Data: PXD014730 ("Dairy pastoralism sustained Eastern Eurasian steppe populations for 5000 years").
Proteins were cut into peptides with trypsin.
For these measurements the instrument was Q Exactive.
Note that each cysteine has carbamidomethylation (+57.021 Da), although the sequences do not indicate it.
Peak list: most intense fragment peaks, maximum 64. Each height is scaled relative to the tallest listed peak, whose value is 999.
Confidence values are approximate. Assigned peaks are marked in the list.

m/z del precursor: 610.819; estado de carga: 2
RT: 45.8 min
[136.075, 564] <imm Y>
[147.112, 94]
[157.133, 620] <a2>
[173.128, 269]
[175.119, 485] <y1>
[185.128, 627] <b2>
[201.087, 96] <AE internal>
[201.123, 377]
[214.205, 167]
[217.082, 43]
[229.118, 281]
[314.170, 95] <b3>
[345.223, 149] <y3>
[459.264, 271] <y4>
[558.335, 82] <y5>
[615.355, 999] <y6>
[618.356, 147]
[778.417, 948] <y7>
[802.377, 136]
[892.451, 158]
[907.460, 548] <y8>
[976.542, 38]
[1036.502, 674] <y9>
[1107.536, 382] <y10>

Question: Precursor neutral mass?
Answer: The m/z less the proton mass (1.00728), all multiplied by 2, is 1219.623 Da.

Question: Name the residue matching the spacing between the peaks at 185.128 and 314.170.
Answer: It works out to 129.042, which fits glutamate (E) (residue mass 129.043).

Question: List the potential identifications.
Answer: LAEEYGVNGIR, probability 99%

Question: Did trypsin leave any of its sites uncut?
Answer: Zero.